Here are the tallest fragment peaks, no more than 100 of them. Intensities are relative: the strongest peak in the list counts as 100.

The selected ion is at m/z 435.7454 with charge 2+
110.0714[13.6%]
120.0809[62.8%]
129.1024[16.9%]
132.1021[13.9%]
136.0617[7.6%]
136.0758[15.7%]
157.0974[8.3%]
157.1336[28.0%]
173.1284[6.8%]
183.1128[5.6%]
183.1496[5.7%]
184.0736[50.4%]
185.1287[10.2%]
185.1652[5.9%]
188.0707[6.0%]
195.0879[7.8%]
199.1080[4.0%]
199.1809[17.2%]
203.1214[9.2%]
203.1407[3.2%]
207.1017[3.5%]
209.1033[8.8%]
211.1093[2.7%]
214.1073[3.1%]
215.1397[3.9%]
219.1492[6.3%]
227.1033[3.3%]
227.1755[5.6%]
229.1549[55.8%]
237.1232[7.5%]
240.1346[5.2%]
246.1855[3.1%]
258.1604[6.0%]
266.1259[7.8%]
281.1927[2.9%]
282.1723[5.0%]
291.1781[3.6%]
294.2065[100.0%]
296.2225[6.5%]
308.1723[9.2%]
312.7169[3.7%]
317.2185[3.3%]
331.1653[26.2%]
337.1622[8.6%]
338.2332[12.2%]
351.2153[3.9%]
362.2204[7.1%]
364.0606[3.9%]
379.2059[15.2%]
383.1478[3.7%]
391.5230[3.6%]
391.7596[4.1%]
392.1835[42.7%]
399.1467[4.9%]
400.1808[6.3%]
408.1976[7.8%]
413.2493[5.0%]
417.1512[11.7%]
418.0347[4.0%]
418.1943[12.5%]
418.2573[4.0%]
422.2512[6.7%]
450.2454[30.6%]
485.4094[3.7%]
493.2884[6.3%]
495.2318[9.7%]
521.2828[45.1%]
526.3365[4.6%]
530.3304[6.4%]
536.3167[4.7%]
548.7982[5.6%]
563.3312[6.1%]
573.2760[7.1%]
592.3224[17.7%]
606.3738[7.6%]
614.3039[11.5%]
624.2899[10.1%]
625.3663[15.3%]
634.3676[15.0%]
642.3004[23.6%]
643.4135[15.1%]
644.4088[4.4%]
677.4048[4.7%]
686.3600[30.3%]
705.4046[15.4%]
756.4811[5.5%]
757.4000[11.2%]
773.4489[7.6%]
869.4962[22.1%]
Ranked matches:
1. LALGHAAAF	confident
Molecular formula: C41H63N11O10; Calculated mass: 869.4759 Da; Intensity explained: 24%; Cleavages seen: 6 of 8; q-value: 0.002; Organism: Homo sapiens; Precursor neutral mass: 869.476 Da
Peak assignments:
H immonium 110.0714
F immonium 120.0809
a2 157.1336
b2 185.1287
y2 237.1232
internal GHA 266.1259
b6^2 282.1723
internal LGH 308.1723
internal GHAA 337.1622
y8^2 379.2059
b6 563.3312
y6 573.2760
a7 606.3738
b7 634.3676
y7 686.3600
b8 705.4046
y8 757.4000

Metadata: Organism(s): Homo sapiens. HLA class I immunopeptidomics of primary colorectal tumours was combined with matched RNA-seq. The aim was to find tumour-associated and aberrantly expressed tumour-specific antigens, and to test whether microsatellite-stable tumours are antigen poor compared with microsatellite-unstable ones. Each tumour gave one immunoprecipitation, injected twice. The experiment did not involve protease digestion of the sample. Analysis was carried out on Orbitrap Ascend.